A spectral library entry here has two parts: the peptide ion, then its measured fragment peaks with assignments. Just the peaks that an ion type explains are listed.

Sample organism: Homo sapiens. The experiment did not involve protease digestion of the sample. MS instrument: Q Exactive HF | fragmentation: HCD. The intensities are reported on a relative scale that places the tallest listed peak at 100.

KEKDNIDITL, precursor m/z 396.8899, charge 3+
<peaks>
(84.045 1.1) <Imm-E-H2O>
(84.081 15.6) <Imm-K-NH3>
(86.097 100.0) <Imm-L/I>
(88.040 1.7) <Imm-D>
(102.055 1.0) <Imm-E>
(132.102 39.8) <y1+>
(201.124 5.9) <internal ID-CO>
(215.139 2.0) <y2-H2O+>
(229.119 1.7) <internal ID>
(233.150 3.8) <y2+>
(240.134 3.6) <b2-H2O+>
(413.209 1.0) <b7-H2O++>
(413.700 4.3) <b7-NH3++>
(422.214 12.5) <b7++>
(456.247 1.9) <internal NIDI>
(478.757 1.5) <b8++>
(598.284 1.2) <b5-NH3+>
(615.309 1.7) <b5+>
(728.394 2.0) <b6+>
(826.398 1.6) <b7-NH3+>
(843.421 8.4) <b7+>
</peaks>
Chance of being right: 0.99